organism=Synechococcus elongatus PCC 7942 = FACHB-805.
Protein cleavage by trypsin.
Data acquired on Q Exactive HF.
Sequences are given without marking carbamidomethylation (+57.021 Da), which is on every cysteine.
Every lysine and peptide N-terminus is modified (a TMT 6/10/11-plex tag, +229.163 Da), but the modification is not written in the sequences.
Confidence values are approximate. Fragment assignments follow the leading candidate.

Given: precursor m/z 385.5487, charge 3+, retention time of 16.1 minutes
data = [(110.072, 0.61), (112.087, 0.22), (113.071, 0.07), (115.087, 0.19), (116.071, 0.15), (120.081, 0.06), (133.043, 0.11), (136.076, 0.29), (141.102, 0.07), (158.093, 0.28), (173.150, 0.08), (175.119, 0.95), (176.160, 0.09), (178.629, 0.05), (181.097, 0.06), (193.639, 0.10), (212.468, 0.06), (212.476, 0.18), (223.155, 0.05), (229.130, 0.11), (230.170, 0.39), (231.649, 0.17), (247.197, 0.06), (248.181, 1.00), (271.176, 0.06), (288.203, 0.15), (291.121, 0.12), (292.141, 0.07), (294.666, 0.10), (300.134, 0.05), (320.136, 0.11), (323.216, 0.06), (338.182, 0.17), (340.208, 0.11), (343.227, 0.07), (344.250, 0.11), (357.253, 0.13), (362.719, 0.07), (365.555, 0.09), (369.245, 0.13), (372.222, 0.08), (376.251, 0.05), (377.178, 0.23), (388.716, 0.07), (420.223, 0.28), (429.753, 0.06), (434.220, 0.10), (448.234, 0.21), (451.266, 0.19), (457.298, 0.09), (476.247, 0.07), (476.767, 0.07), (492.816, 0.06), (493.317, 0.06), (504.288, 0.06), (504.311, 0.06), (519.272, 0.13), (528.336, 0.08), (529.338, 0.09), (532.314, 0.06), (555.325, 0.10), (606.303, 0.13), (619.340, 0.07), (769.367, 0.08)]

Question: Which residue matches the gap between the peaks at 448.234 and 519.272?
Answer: With a residue mass of 71.037, alanine (A) matches the gap of 71.038.

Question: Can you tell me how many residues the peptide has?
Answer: Length: 7 residues.

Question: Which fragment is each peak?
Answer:
  175.119 y1 +R
  288.203 y2 +L
  448.234 y3 +C
  519.272 y4 +A
  606.303 y5 +S
  769.367 y6 +Y
  193.639 b1++ +R
  434.220 b5++
  158.093 y1-NH3
  271.176 y2-NH3
  532.314 b2-NH3
  619.340 b3-NH3
  112.087 imm(R-NH3)
  133.043 imm(C(cam))
  136.076 imm(Y)
  230.170 tag ion

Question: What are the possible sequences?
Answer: RYSACLR
How sure: firm, 99%

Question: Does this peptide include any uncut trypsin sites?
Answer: 1 altogether: after R1.